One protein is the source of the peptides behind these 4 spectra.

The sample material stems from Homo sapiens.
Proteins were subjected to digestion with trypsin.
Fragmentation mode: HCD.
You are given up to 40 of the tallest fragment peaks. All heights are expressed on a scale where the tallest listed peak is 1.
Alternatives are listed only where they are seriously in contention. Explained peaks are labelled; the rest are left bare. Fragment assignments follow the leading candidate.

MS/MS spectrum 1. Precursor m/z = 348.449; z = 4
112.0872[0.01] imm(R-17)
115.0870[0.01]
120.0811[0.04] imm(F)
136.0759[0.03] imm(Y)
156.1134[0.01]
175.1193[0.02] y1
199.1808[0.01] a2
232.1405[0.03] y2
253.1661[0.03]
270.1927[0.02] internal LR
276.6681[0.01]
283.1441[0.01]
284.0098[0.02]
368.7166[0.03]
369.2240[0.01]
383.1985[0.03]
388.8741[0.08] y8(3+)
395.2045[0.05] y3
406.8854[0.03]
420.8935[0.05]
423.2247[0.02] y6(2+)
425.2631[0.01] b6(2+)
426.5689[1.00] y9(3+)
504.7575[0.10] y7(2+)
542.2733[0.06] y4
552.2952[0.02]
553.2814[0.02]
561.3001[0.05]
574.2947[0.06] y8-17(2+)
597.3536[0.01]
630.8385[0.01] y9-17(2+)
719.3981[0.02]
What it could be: {"ILRYFRFYGR": "confident, 99%"}

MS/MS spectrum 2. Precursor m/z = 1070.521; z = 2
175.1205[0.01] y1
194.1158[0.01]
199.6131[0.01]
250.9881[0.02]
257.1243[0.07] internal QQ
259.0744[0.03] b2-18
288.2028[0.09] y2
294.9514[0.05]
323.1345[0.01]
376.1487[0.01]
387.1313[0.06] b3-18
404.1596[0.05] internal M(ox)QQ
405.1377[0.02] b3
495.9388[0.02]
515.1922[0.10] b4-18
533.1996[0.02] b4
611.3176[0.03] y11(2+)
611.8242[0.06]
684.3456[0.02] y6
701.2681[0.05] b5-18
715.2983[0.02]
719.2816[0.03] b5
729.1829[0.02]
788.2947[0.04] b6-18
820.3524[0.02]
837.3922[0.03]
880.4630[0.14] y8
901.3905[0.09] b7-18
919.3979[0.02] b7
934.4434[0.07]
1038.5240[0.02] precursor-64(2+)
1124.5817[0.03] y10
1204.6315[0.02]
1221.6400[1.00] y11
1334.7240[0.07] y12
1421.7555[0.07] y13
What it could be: {"EM(ox)QQWSIPPFPVSGHDIR": "confident, 99%"}

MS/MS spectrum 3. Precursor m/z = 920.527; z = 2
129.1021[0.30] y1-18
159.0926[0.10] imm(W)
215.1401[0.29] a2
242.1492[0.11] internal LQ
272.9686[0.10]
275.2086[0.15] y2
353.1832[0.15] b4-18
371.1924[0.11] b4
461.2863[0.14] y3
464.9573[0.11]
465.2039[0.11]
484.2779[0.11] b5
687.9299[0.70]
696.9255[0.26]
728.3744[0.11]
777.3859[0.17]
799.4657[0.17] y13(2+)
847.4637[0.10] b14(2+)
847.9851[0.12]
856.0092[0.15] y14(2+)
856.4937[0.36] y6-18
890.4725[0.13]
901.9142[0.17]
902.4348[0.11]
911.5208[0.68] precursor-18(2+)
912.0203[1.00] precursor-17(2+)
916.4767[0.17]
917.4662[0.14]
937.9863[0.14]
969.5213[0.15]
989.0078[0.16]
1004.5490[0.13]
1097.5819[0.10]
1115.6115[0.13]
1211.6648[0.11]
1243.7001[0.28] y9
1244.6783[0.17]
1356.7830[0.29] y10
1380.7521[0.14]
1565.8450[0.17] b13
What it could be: {"EIGALLQQLREQWKK": "confident, 99%"}

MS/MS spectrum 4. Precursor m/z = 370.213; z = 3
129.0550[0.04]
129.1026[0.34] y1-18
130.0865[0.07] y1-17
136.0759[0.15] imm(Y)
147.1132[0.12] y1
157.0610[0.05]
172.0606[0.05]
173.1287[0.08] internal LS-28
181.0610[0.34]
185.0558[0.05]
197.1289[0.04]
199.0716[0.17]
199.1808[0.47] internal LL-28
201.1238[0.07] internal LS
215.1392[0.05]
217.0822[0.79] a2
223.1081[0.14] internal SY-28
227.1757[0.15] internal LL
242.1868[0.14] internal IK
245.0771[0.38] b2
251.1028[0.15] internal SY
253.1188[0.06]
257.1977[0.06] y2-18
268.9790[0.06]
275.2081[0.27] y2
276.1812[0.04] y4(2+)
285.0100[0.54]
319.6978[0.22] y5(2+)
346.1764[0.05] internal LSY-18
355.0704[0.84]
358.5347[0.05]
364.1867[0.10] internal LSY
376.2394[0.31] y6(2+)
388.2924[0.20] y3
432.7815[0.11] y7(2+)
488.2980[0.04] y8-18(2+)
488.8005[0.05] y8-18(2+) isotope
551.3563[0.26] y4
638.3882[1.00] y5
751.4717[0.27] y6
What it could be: {"DELLSYIKK": "confident, 99%"}

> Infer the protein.
CCA tRNA nucleotidyltransferase 1, mitochondrial (TRNT1, Q96Q11).

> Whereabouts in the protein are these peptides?
ILRYFRFYGR (198-207), EMQQWSIPPFPVSGHDIR (377-394), EIGALLQQLREQWKK (403-417), DELLSYIKK (425-433).

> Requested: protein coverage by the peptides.
52/434 residues (12%).